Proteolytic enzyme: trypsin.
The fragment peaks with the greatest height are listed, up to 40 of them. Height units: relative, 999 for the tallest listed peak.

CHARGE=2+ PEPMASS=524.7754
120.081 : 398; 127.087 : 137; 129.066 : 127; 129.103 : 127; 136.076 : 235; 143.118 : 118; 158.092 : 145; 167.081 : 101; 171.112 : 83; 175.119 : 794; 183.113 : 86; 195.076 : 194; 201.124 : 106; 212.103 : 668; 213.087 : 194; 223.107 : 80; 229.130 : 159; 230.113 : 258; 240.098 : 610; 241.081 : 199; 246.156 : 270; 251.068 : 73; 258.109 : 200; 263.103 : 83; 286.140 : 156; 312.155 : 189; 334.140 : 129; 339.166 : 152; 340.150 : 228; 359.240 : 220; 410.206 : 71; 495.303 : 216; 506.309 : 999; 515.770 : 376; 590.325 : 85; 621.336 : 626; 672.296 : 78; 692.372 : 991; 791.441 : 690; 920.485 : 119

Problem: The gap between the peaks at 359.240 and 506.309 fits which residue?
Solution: The residue mass of phenylalanine (F) is 147.068, which matches the gap of 147.069.

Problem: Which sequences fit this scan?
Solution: QEVADFIAR [very strong, 99%]

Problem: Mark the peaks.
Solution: y4+ (506.309) | y6+ (692.372) | y1+ (175.119) | y7+ (791.441) | y5+ (621.336) | b2-H2O+ (240.098) | immonium F (120.081) | precursor-H2O++ (515.770) | y2+ (246.156) | a2+ (230.113) | b3-NH3+ (340.150) | y3+ (359.240) | b2+ (258.109) | b2-NH3+ (241.081) | y2-NH3+ (229.130) | int(VAD) (286.140) | b3-H2O+ (339.166) | y1-NH3+ (158.092) | int(ADF) (334.140) | y8+ (920.485) | int(VA-CO) (143.118) | int(DF) (263.103) | int(VA) (171.112) | b6-H2O+ (672.296) | b4-H2O+ (410.206)